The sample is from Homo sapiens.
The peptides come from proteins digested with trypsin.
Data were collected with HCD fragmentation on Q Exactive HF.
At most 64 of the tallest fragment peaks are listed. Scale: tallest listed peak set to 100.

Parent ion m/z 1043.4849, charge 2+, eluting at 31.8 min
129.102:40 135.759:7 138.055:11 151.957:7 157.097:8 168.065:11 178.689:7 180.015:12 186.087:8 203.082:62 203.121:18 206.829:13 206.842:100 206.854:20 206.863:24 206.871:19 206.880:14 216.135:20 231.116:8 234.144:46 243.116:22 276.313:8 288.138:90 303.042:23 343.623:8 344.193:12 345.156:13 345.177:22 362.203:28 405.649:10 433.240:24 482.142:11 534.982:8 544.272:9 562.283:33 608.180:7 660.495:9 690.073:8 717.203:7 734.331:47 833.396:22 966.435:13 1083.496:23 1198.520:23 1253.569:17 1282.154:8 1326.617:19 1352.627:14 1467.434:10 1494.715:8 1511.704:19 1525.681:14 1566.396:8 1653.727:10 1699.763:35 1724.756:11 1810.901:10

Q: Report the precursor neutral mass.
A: From (m/z − 1.00728) × 2 we get 2084.955 Da.

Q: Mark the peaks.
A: 129.102 a2, 157.097 b2, 186.087 GQ internal, 203.121 VM-28 internal, 216.135 y2-18, 231.116 VM internal, 234.144 y2, 288.138 b3, 344.193 y3-18, 345.156 VGMG internal, 345.177 y3-17, 362.203 y3, 433.240 y4, 544.272 y5-18, 562.283 y5, 734.331 y7, 833.396 y8, 1083.496 y10, 1198.520 y11, 1253.569 b12, 1326.617 y12, 1352.627 b13, 1511.704 y14, 1653.727 b16, 1699.763 y16, 1724.756 b17

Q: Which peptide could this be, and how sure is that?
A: GVMVGMGQKDSYVGDEAQSK
Estimated confidence: 99%

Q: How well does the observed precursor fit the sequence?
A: That is an error of +2.2 ppm, since the calculated m/z is 1043.4826.

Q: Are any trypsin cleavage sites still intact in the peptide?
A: Yes; the enzyme missed 1, after K9.

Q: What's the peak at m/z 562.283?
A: The ion at m/z 562.283 is y5, corresponding to the last 5 residues (EAQSK), charge 1+.

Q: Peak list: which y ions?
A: y2, y3, y4, y5, y7, y8, y10, y11, y12, y14 and y16.